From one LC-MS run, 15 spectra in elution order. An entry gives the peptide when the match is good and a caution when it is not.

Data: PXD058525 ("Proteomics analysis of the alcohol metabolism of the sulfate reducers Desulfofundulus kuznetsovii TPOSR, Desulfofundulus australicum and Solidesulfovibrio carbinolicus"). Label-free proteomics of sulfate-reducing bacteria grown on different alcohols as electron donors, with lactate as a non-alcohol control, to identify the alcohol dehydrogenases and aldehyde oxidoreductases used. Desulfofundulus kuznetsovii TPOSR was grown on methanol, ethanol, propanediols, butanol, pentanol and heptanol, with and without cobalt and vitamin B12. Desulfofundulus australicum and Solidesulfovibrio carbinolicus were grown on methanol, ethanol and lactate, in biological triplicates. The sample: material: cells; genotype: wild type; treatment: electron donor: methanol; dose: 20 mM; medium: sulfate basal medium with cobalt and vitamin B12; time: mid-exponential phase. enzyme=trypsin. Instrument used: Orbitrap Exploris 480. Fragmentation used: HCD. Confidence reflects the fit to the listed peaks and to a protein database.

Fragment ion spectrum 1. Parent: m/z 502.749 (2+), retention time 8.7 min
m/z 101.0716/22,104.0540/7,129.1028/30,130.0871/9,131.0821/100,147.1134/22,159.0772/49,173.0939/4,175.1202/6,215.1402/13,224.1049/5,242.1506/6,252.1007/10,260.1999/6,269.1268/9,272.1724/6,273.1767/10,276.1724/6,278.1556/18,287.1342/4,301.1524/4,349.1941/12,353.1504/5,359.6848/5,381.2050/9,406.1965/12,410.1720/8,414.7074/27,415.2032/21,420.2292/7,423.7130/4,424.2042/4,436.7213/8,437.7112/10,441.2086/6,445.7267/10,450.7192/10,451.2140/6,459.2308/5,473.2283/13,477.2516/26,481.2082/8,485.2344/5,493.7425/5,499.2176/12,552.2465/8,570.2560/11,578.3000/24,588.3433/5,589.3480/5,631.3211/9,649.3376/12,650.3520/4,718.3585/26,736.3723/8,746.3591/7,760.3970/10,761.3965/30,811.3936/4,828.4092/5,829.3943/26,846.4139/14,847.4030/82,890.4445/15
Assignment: SAQS(-h2o)ATGAAMK
Chance of being right: 90%
Runners-up: nothing close
What each peak is: a2 at 131.0821, b2 at 159.0772, y1-H2O at 129.1028, y9-H2O++ at 414.7074, y5 at 477.2516, y8 at 718.3585, y9-NH3 at 829.3943, y6 at 578.3000, y1 at 147.1134, immonium Q at 101.0716, y9-NH3++ at 415.2032, y2 at 278.1556, y9 at 846.4139, y3 at 349.1941, y7 at 649.3376, y10-NH3++ at 450.7192, y7-H2O at 631.3211, b3-H2O at 269.1268, y1-NH3 at 130.0871, b5-NH3 at 410.1720, y4 at 420.2292, immonium M at 104.0540, y8++ at 359.6848, parent-H2O++ at 493.7425, y9-H2O at 828.4092, y10++ at 459.2308, int. ATGA at 301.1524, b3 at 287.1342, y9++ at 423.7130, int. AT at 173.0939

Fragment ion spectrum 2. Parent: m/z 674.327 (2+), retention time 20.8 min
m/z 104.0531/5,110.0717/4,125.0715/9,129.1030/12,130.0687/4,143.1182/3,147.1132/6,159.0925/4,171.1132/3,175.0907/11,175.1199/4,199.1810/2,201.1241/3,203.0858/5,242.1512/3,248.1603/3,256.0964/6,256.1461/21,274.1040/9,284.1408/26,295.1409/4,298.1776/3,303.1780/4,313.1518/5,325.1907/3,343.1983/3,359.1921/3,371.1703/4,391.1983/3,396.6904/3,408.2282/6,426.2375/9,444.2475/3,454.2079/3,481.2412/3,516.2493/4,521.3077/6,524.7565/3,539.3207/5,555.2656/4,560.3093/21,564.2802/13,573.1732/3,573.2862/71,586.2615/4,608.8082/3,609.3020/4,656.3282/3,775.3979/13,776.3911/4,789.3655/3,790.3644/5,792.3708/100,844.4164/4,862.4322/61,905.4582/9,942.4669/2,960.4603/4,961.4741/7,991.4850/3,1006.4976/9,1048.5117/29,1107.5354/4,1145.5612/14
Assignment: MAPWSTNPNTTK
Chance of being right: 99%
Runners-up: nothing close
What each peak is: y10++ at 573.2862, y8 at 862.4322, y9 at 1048.5117, int. PW at 284.1408, int. PW-CO at 256.1461, y5 at 560.3093, y10 at 1145.5612, y7 at 775.3979, y10-H2O++ at 564.2802, y1-H2O at 129.1030, a2 at 175.0907, y1 at 147.1132, immonium M at 104.0531, b2 at 203.0858, int. TNP at 313.1518, y9-NH3++ at 516.2493, immonium W at 159.0925, int. PWS at 371.1703, int. PWSTN at 586.2615, y8-H2O at 844.4164, int. TNP-H2O at 295.1409, y2 at 248.1603, y9++ at 524.7565, y11++ at 608.8082

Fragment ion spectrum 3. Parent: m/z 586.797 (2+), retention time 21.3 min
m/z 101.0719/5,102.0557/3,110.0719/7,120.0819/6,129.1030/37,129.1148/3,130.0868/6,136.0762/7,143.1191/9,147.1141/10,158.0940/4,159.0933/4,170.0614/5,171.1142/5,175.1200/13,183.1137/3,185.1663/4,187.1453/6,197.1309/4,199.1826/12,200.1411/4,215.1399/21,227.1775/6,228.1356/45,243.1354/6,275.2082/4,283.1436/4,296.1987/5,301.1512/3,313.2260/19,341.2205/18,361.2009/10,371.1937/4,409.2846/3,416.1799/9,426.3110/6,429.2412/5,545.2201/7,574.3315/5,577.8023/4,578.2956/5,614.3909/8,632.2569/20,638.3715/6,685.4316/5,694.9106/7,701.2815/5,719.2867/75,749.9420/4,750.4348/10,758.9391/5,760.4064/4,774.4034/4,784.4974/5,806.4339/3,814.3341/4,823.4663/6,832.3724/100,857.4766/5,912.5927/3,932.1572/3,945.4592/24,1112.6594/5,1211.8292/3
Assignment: GGLILSSEDN(-nh3)GK
Chance of being right: 70%
Runners-up: nothing close
What each peak is: y8 at 832.3724, y7 at 719.2867, b3 at 228.1356, y1-H2O at 129.1030, y9 at 945.4592, y6 at 632.2569, a4 at 313.2260, b4 at 341.2205, int. LI-CO at 199.1826, y1 at 147.1141, y4 at 416.1799, int. GL-CO at 143.1191, y5 at 545.2201, y1-NH3 at 130.0868, int. LI at 227.1775, int. GL at 171.1142, y7-H2O at 701.2815, a3 at 200.1411, y3-H2O at 283.1436, y3 at 301.1512, immonium E at 102.0557

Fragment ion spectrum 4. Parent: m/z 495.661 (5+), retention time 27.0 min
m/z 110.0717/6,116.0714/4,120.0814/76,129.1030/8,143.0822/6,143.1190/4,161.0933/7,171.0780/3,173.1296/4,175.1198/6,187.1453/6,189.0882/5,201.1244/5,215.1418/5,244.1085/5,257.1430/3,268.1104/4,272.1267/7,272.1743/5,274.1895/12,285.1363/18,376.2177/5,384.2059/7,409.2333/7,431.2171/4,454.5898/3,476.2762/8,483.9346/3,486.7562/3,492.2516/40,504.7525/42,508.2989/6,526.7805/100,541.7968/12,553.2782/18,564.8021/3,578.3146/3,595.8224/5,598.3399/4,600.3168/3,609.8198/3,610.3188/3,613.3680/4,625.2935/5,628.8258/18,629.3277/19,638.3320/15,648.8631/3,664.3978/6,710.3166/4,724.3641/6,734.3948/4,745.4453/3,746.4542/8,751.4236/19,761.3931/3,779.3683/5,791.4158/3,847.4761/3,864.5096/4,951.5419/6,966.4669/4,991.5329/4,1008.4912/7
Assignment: FHVTGLTHDPLGFPT(-h2o)SRPEEVR
Chance of being right: 55%
Runners-up: FHVTGLTHDPLGFPTS(-h2o)RPEEVR (prob. 30%)
What each peak is (top candidate): y9++ at 526.7805, immonium F at 120.0814, b9++ at 504.7525, parent-NH3^5 at 492.2516, y5 at 629.3277, b2 at 285.1363, y11++ at 628.8258, b10++ at 553.2782, b12++ at 638.3320, y2 at 274.1895, b9 at 1008.4912, b3 at 384.2059, immonium H at 110.0717, y1 at 175.1198, int. LT-CO at 187.1453, int. T(-h2o)S-CO at 143.0822, int. VT at 201.1244, int. LT at 215.1418, int. VT-CO at 173.1296, a2 at 257.1430, b11++ isotope at 610.3188, y10++ at 600.3168, b11++ at 609.8198, int. T(-h2o)S at 171.0780, y14++ at 791.4158

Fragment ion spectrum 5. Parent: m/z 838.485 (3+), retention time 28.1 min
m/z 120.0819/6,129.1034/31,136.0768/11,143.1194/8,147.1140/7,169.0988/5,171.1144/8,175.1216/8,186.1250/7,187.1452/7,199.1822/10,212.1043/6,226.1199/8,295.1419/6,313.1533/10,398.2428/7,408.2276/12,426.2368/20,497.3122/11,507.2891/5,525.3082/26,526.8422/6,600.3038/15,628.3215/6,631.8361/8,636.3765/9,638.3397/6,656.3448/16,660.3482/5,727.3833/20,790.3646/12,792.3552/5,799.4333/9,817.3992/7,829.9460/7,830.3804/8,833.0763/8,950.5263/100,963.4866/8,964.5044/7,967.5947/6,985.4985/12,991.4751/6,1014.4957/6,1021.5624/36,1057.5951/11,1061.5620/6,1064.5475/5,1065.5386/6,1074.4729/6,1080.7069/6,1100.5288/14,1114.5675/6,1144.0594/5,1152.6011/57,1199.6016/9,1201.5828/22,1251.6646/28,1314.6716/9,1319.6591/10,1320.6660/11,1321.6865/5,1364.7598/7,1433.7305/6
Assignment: LIKKENVAAILGPTTSGNSLAVMGK selected as M+1
Chance of being right: 85%
Runners-up: nothing close
What each peak is: y1-H2O at 129.1034, y14 isotope at 1320.6660, a2 at 199.1822, y14 at 1319.6591, y10 at 963.4866, y13++ at 631.8361, y1 at 147.1140, y2-H2O at 186.1250, b9 at 967.5947, y11 at 1064.5475

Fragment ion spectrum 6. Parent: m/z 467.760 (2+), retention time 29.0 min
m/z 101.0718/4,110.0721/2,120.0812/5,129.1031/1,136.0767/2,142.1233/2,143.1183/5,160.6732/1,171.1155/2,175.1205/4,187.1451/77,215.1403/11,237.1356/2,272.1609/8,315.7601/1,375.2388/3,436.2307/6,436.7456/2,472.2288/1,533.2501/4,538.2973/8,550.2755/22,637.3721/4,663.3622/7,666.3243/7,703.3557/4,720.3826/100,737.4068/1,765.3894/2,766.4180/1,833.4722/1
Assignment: TIGINGFGR
Chance of being right: 99%
Runners-up: nothing close
What each peak is: y7 at 720.3826, a2 at 187.1451, y5 at 550.2755, b2 at 215.1403, b6-H2O at 538.2973, b3 at 272.1609, y6 at 663.3622, y4 at 436.2307, immonium F at 120.0812, int. IG-CO at 143.1183, y7-NH3 at 703.3557, y5-NH3 at 533.2501, y1 at 175.1205, int. IG at 171.1155, y8 at 833.4722

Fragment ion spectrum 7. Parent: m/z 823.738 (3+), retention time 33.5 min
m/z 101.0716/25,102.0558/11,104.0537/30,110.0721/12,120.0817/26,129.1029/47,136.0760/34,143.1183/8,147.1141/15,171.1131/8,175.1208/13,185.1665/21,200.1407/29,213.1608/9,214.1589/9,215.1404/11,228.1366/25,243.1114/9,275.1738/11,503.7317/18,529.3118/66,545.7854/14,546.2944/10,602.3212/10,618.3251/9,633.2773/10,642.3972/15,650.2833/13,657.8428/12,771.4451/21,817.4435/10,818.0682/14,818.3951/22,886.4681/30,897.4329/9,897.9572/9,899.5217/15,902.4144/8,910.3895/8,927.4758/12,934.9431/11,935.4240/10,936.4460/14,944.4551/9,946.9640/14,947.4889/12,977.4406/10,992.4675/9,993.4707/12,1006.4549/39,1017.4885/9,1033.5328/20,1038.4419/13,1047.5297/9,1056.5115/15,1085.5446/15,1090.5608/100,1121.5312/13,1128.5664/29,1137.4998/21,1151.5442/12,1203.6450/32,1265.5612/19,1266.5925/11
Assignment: NLEKDGYN(deam)AMQIGFDEIPERK selected as M+1
Chance of being right: 90%
Runners-up: nothing close
What each peak is: y9 at 1090.5608, y4 at 529.3118, y1-H2O at 129.1029, b9 at 1006.4549, immonium Y at 136.0760, y10 at 1203.6450, y7 at 886.4681, immonium M at 104.0537, a2 at 200.1407, immonium F at 120.0817, b2 at 228.1366, immonium Q at 101.0716, y6 at 771.4451, b10 at 1137.4998, y8 at 1033.5328, b11 at 1265.5612, b9++ at 503.7317, y5 at 642.3972, y18++ at 1056.5115, y1 at 147.1141, y9++ at 545.7854, y11-NH3++ at 657.8428, y16++ at 934.9431, immonium E at 102.0558, y10++ at 602.3212, b11++ at 633.2773, b8 at 935.4240, y17++ at 992.4675, y15-H2O++ at 897.4329, int. IG-CO at 143.1183, int. IG at 171.1131

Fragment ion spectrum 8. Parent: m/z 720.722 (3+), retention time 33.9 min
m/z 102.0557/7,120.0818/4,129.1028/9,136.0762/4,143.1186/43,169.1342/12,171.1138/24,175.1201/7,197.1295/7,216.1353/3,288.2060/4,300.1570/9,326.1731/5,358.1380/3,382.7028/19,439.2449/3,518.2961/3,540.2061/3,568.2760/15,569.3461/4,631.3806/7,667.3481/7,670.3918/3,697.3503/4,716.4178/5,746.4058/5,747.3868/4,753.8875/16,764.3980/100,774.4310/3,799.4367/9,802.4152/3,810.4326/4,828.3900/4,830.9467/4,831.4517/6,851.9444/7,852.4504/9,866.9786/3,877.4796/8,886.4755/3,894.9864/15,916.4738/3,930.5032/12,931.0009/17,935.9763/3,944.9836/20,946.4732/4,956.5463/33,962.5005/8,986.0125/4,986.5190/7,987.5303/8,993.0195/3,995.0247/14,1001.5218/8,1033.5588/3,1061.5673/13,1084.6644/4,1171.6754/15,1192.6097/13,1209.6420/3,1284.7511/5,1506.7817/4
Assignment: AVEAGANDFISKPIDLTELR selected as M+1
Chance of being right: 99%
Runners-up: nothing close
What each peak is: a2 at 143.1186, y8 at 956.5463, b2 at 171.1138, y17++ isotope at 931.0009, y10 at 1171.6754, y16++ at 894.9864, y18++ at 995.0247, y17++ at 930.5032, b3 at 300.1570, y18-NH3++ at 986.5190, y1 at 175.1201, y5 at 631.3806, immonium E at 102.0557, y14++ isotope at 831.4517, y6 at 746.4058, y11 at 1284.7511, int. PID at 326.1731, y12++ at 716.4178, y18-H2O++ at 986.0125, y14++ at 830.9467, y2 at 288.2060, immonium F at 120.0818, y4 at 518.2961, y16-NH3++ at 886.4755, b19++ at 993.0195, int. GAND at 358.1380

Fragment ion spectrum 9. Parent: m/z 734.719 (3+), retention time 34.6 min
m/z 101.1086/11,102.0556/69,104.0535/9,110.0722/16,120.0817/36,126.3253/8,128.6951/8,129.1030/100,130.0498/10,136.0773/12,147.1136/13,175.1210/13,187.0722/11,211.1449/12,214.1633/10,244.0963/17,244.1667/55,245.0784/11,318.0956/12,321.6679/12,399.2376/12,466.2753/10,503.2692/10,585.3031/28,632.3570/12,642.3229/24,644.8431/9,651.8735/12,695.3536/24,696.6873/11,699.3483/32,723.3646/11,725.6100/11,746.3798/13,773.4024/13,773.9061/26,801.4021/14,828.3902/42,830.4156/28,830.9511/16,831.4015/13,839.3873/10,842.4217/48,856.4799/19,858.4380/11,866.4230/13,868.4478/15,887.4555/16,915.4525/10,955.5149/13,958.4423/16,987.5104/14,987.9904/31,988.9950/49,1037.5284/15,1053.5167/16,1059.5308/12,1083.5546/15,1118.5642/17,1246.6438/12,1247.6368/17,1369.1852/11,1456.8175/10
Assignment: KVLEGTIDFDQIFNDKYR selected as M+1
Chance of being right: 90%
Runners-up: nothing close
What each peak is: immonium E at 102.0556, y6 at 842.4217, immonium F at 120.0817, y5 at 695.3536, b8 at 856.4799, b10 at 1118.5642, b11 isotope at 1247.6368, y8 at 1083.5546, b15++ at 868.4478, y16++ at 987.5104, y7 at 955.5149, y1 at 175.1210, y14++ at 866.4230, immonium Y at 136.0773, b11 at 1246.6438, b2-NH3 at 211.1449, a1 at 101.1086, y3 at 466.2753

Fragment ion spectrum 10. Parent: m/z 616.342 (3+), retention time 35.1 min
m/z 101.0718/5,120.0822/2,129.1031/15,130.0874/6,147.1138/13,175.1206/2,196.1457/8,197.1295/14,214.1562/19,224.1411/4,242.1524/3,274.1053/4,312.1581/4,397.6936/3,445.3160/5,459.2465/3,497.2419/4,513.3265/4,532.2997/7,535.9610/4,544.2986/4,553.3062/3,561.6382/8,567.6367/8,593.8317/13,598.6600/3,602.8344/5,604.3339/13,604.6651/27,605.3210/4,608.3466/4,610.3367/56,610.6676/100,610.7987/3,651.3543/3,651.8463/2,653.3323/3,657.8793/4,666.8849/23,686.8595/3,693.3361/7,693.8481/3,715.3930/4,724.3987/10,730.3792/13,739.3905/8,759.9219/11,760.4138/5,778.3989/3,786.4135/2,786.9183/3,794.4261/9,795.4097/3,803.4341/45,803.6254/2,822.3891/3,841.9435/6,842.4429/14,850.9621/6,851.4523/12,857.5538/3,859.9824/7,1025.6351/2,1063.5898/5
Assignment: QLSADVGIPAGLIELGKK with a potassium ion in place of a proton (+37.956 Da) (unlocalised)
Chance of being right: 40%
Runners-up: nothing close
What each peak is: parent-NH3+++ at 610.6676, parent-H2O+++ at 610.3367, y16++ at 803.4341, a2 at 214.1562, y1-H2O at 129.1031, b17-NH3++ at 842.4429, y1 at 147.1138, y17-NH3++ at 851.4523, y15++ at 759.9219, y14++ at 724.3987, y16-H2O++ at 794.4261, y17++ at 859.9824, y1-NH3 at 130.0874, b17++ at 850.9621, b17-H2O++ at 841.9435, a1 at 101.0718, y4 at 445.3160, y16+++ at 535.9610, b2-H2O at 224.1411, y10++ at 513.3265, b3-NH3 at 312.1581, y14-H2O++ at 715.3930, b2 at 242.1524, y8 at 857.5538, b8 at 822.3891, y10 at 1025.6351

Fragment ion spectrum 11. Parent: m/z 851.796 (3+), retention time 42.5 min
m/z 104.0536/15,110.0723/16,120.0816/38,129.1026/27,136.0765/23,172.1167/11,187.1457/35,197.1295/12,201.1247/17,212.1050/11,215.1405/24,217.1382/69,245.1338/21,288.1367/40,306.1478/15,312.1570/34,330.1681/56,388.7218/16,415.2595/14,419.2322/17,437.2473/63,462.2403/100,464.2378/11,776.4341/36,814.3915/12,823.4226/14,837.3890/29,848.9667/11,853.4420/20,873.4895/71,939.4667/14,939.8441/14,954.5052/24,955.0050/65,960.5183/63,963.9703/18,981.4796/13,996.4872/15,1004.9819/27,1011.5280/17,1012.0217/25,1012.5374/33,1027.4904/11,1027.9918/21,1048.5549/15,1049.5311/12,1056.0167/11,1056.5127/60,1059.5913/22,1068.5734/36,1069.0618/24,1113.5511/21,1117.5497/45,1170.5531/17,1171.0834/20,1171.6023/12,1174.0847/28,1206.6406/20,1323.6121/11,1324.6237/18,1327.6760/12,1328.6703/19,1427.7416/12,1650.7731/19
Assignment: GTFIINPDGVLVSKEINFYN(deam)VGR
Chance of being right: 30%
Runners-up: GTFIINPDGVLVSKEIN(deam)FYNVGR (prob. 25%)
What each peak is (top candidate): b3-H2O at 288.1367, immonium F at 120.0816, y18++ isotope at 1012.0217, y17++ at 954.5052, immonium Y at 136.0765, b4 at 419.2322, y18++ at 1011.5280, b3 at 306.1478, y11 at 1327.6760

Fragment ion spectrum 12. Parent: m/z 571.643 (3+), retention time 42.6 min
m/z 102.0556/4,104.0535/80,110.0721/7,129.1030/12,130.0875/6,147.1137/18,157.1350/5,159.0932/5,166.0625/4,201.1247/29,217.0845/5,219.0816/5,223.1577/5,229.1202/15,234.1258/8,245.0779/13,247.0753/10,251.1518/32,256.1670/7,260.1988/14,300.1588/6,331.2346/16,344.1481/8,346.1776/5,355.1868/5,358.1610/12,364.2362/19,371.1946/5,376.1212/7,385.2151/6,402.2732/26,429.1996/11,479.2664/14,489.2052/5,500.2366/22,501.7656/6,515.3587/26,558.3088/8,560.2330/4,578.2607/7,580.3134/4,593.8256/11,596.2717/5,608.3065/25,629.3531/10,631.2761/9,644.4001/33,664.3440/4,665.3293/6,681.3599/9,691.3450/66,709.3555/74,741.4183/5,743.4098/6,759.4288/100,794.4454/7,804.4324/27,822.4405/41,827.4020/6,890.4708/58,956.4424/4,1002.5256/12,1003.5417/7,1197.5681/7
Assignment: LHIDETLMDELAAIK selected as M+1
Chance of being right: 99%
Runners-up: nothing close
What each peak is: y7 at 759.4288, immonium M at 104.0535, b6 at 709.3555, b12++ at 691.3450, y8 at 890.4708, b7 at 822.4405, y6 at 644.4001, b2 at 251.1518, int. ID-CO at 201.1247, b7-H2O at 804.4324, y5 at 515.3587, y4 at 402.2732, b5 at 608.3065, b3 at 364.2362, y1 at 147.1137, y3 at 331.2346, int. ID at 229.1202, y2 at 260.1988, b4 at 479.2664, int. DE at 245.0779, y1-H2O at 129.1030, int. IDE at 358.1610, int. DELA at 429.1996, int. MD at 247.0753, a6 at 681.3599, int. LAA at 256.1670, a7 at 794.4454, immonium H at 110.0721, int. MDE at 376.1212, y1-NH3 at 130.0875, int. DE-CO at 217.0845, b6-H2O++ at 346.1776, a2 at 223.1577, int. LMDE at 489.2052, y7-H2O at 741.4183, int. MD-CO at 219.0816, immonium E at 102.0556, a5 at 580.3134

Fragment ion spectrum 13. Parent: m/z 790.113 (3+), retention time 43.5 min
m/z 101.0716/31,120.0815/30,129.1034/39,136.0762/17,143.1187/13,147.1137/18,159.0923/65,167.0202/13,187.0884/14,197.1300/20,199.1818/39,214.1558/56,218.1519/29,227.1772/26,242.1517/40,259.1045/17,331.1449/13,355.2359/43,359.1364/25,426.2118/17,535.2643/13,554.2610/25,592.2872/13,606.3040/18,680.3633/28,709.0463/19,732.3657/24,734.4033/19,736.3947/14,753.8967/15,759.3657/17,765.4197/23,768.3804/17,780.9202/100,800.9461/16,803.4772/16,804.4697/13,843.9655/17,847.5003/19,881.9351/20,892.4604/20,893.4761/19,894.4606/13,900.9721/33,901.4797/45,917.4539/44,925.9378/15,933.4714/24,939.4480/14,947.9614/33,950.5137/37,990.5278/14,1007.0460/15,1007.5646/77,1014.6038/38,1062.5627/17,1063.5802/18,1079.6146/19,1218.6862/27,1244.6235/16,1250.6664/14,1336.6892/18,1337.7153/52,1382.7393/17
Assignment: LLQLVNSAFYGFPVKVDTLSR selected as M+1
Chance of being right: 90%
Runners-up: nothing close
What each peak is: y16++ isotope at 901.4797, b3 at 355.2359, a2 at 199.1818, y9 at 1014.6038, y17++ at 950.5137, y16++ at 900.9721, immonium Q at 101.0716, immonium F at 120.0815, y11 at 1218.6862, b2 at 227.1772, y16-NH3++ at 892.4604, b12-NH3 at 1336.6892, immonium Y at 136.0762, y15++ at 843.9655, y19-NH3++ at 1062.5627, y18++ at 1007.0460

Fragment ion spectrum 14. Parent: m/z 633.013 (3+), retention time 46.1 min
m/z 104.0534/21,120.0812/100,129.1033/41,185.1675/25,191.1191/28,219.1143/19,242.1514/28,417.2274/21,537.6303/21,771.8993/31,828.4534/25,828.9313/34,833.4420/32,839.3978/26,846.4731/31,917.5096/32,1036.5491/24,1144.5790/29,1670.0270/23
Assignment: AAVLEAVVAAFPDTPIYK + a sodium ion in place of a proton (+21.982 Da) (site open)
Chance of being right: 40%
Runners-up: nothing close
What each peak is: immonium F at 120.0812, y1-H2O at 129.1033, y7 at 833.4420, b10 at 917.5096, y14++ at 771.8993, b9 at 846.4731, int. AF-CO at 191.1191, b3 at 242.1514, y7++ at 417.2274, int. AF at 219.1143

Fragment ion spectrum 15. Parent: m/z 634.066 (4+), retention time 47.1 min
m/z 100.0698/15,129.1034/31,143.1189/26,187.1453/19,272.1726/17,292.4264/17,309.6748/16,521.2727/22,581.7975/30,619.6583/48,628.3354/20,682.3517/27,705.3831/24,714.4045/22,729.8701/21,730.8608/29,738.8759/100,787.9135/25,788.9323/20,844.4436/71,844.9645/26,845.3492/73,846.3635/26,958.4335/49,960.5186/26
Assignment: DNIHSYDLVNSLW(ox)HFFEKPR
Chance of being right: 35%
Runners-up: nothing close
What each peak is: y11++ at 738.8759, b7 at 845.3492, b8 at 958.4335, y8++ at 581.7975, y13++ at 844.9645, y7 at 960.5186, y11-H2O++ at 729.8701, y2 at 272.1726